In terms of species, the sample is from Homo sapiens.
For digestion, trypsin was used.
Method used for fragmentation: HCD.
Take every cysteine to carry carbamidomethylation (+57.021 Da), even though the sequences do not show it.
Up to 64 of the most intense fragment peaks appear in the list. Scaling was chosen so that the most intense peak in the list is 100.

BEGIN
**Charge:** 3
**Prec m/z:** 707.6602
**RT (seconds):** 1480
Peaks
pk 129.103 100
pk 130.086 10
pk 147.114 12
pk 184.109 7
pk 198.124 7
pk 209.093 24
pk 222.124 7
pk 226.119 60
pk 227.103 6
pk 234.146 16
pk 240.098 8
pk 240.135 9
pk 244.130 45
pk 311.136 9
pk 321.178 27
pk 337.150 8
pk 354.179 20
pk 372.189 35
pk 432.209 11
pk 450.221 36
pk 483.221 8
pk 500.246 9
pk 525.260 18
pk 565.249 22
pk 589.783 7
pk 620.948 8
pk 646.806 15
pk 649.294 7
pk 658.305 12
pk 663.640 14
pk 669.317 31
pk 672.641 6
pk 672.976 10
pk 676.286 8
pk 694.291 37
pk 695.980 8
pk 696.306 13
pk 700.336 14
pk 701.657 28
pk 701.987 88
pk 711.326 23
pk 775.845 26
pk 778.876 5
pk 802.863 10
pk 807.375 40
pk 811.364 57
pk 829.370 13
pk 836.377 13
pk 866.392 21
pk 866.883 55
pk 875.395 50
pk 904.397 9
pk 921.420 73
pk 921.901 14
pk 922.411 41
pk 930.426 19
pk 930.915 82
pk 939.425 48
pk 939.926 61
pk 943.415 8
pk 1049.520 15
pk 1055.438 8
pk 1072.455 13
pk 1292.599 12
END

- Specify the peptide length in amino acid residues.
  Its length is 18 residues.

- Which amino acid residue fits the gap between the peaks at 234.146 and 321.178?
  Spacing 87.032 -> serine (S), residue mass 87.032.

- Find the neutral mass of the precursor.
  Neutral mass = 3 × (m/z − 1.00728) = 2119.959 Da.

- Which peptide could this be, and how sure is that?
  DKQQAEENEKNLEDQ[Deamidated]SSK, probability 99%

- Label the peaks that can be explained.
  129.10 [y1-H2O+] | 701.99 [precursor-NH3+++] | 930.92 [y16-NH3++] | 921.42 [y8+] | 939.93 [y16++ M+1] | 226.12 [b2-H2O+] | 811.36 [y14++] | 866.88 [y15-NH3++] | 875.40 [y15++] | 939.43 [y16++] | 244.13 [b2+] | 807.38 [y7+] | 694.29 [y6+] | 450.22 [y4+] | 372.19 [b3+] | 669.32 [y17+++] | 701.66 [precursor-H2O+++] | 321.18 [y3+] | 775.85 [y13++] | 711.33 [y12++] | 565.25 [y5+] | 866.39 [y15-H2O++] | 354.18 [b3-H2O+] | 930.43 [y16-H2O++] | 525.26 [y9++] | 234.15 [y2+] | 646.81 [y11++] | 1049.52 [y9+] | 700.34 [b6+] | 1072.46 [b9+] | 829.37 [b7+] | 836.38 [b14++] | 147.11 [y1+] | 1292.60 [y11+] | 432.21 [y4-H2O+] | 130.09 [y1-NH3+] | 904.40 [y8-NH3+] | 500.25 [b4+] | 1055.44 [b9-NH3+] | 676.29 [y6-H2O+] | 483.22 [b4-NH3+] | 943.42 [b8+] | 649.29 [b11-NH3++] | 589.78 [y10++] | 227.10 [b2-NH3+]